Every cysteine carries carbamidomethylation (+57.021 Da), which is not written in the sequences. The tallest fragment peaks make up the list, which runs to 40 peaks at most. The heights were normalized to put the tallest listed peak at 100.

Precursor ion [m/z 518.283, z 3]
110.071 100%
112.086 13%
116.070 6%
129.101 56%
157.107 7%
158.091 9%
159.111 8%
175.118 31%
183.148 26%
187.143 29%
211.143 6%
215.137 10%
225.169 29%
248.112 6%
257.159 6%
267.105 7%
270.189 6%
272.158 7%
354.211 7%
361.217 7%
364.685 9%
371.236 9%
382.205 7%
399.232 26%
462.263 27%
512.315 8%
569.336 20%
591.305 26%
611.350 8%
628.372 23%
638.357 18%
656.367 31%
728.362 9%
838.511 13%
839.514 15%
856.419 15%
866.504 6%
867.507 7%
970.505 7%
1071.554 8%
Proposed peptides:
* GSPIKTLGAHETSVR - 0.99
Elemental formula: C66H113N21O22
Intensity explained: 56%
Backbone bonds with an ion: 7 of 14
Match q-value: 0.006
Organism: Streptomyces coelicolor
Neutral mass: 1551.827 Da
Ions assigned:
| m/z | ion |
|---|---|
| 110.071 | immonium H |
| 112.086 | immonium R-NH3 |
| 157.107 | y1-H2O |
| 158.091 | y1-NH3 |
| 175.118 | y1 |
| 183.148 | int(PI-CO) |
| 187.143 | int(TL-CO) |
| 211.143 | int(PI) |
| 215.137 | int(TL) |
| 257.159 | y2-NH3 |
| 267.105 | int(HE) |
| 272.158 | int(TLG) |
| 361.217 | y3 |
| 364.685 | y6++ |
| 462.263 | y4 |
| 591.305 | y5 |
| 656.367 | y12++ |
| 728.362 | y6 |
| 856.419 | y8 |

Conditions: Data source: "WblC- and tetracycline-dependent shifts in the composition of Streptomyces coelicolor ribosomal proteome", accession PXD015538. The sample comes from Streptomyces coelicolor A3(2). Recorded for this sample: strain: A3(2); material: 70S ribosome fraction; genotype: wild type; treatment: untreated. Protease for the digest: trypsin. Run on Q Exactive, fragmented with HCD.